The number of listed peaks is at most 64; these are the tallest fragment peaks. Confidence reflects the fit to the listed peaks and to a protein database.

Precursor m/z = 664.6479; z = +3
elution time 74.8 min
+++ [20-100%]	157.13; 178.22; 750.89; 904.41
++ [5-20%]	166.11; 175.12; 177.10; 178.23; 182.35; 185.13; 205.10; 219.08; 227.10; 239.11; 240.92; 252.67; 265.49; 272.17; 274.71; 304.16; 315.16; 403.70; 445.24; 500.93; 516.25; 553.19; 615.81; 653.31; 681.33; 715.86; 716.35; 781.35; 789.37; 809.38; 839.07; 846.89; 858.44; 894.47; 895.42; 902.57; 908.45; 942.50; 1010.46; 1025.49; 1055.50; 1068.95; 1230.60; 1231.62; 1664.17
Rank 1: ALDDFYK[GG]MLQHEPDR, 98%
Mass error: +0.6 ppm | Matched intensity: 28% | Backbone bonds with an ion: 9 of 14 | Protein: Protein pelota homolog (PELO, Q9BRX2) | Protein positions: 277-291 | Taxon: Homo sapiens
Fragment matches:
* 175.12 = y1
* 516.25 = y4
* 653.31 = y5
* 781.35 = y6
* 1025.49 = y8
* 715.86 = y10(2+)
* 789.37 = y11(2+)
* 846.89 = y12(2+)
* 904.41 = y13(2+)
* 185.13 = b2
* 157.13 = a2

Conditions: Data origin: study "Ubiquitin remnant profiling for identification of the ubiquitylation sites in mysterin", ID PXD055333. Species of origin: Homo sapiens. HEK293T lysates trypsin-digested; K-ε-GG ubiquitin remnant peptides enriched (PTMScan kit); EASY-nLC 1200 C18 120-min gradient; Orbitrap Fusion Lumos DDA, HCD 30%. Recorded for this sample: strain: HEK293T; material: cells; genotype: mysterin wild type overexpression; extract: K-ε-GG ubiquitin remnant peptide enrichment. Proteins were digested with trypsin. Spectra were acquired by HCD fragmentation; the instrument was Orbitrap Fusion Lumos.